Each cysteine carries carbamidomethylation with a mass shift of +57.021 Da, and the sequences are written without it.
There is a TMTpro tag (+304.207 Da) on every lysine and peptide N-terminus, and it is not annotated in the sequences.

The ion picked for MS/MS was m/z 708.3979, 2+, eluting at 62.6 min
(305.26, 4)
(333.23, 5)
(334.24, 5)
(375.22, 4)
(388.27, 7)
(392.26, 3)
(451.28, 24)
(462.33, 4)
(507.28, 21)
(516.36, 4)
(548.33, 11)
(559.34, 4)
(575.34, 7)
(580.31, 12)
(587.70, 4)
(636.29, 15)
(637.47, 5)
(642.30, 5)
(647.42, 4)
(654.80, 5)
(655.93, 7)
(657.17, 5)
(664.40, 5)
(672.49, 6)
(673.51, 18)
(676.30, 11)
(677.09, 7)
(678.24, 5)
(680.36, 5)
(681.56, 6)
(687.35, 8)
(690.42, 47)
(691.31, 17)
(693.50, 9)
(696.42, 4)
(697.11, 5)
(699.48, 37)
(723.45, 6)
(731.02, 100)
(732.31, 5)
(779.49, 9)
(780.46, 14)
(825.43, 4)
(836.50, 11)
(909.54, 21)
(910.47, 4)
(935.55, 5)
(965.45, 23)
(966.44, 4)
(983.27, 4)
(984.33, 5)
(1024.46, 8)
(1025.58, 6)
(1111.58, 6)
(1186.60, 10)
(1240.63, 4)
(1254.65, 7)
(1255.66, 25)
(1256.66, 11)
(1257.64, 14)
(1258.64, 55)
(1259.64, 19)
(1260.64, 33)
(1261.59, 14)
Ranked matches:
#1 SDESLEK (0.99)
Mass error: +0.8 ppm; Bond coverage: 6 of 6; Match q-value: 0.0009; From protein: Chromodomain-helicase-DNA-binding protein 7 (CHD7, Q9P2D1); Position in protein: 2007-2013; Species: Homo sapiens; Measured neutral mass: 1414.781 Da; Order taken from the database: none
Peak identities: 392.26 -> b1; 451.28 -> y1; 507.28 -> b2; 580.31 -> y2; 636.29 -> b3; 637.47 -> b3 M+1; 693.50 -> y3; 699.48 -> precursor-H2O(2+); 723.45 -> b4; 780.46 -> y4; 836.50 -> b5; 909.54 -> y5; 910.47 -> y5 M+1; 965.45 -> b6; 966.44 -> b6 M+1; 1024.46 -> y6; 1025.58 -> y6 M+1

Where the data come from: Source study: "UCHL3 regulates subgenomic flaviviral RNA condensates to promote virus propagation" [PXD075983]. Material from Homo sapiens was analysed. Recorded for this sample: strain: HEK293; material: streptavidin pulldown of cell lysate; extract: biotinylated proteins (BASU proximity labelling, streptavidin enrichment); mixed conditions: ZIKV sfRNA-BoxB or control RNA motif, Zika virus or mock infection. Proteins were digested with trypsin. The peptide ions were fragmented by CID; the mass spectrometer was Q Exactive HF. MS2 resolution: low (0.5 m/z tolerance).